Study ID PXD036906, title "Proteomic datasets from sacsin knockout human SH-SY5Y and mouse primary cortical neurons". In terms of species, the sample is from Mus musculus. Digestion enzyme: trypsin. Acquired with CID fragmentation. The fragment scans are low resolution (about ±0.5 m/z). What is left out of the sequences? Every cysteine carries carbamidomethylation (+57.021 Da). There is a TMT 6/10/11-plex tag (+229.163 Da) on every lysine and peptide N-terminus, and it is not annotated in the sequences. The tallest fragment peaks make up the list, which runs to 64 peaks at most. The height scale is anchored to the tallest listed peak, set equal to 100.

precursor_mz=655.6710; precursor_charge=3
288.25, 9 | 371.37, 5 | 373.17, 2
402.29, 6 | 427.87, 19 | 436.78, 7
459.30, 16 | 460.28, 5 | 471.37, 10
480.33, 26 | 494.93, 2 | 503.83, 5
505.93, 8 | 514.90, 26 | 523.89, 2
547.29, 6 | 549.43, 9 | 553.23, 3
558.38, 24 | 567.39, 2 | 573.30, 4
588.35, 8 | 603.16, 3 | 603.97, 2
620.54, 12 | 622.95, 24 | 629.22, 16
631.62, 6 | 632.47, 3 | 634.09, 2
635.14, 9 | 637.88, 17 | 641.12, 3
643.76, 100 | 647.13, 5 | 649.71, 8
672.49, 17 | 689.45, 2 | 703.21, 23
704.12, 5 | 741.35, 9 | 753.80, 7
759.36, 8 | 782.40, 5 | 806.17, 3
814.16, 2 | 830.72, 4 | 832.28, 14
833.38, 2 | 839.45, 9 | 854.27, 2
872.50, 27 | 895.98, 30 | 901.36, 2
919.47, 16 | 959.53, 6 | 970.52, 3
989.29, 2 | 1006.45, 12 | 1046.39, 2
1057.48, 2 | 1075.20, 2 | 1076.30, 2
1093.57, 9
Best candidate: TELVSISSSEDEGNLR (99%)
Modified residues: only the fixed ones; Chemical formula: C78[13C]4H138N21[15N]O33; Calculated monoisotopic mass: 1963.9901 Da; Explained intensity: 50%; Protein match: Microtubule-actin cross-linking factor 1, isoforms 1/2/3/4 (Macf1, Q9QXZ0); Precursor neutral mass: 1963.991 Da; Order not fixed by the main ion series: T1-L3, E10-D11
Matched peaks: y2 at 288.25 | y3 at 402.29 | y4 at 459.30 | b7^2 at 480.33 | y9^2 at 503.83 | b8-H2O^2 at 514.90 | b8^2 at 523.89 | y10^2 at 547.29 | b9-H2O^2 at 558.38 | b9^2 at 567.39 | b3 at 573.30 | y5 at 588.35 | b10-H2O^2 at 622.95 | precursor-H2O^3 at 649.71 | b4 at 672.49 | b11^2 at 689.45 | b5 at 759.36 | b13^2 at 782.40 | y7 at 832.28 | y7 13C at 833.38 | b14^2 at 839.45 | b6 at 872.50 | b15^2 at 895.98 | y8 at 919.47 | b7 at 959.53 | y9 at 1006.45 | y10 at 1093.57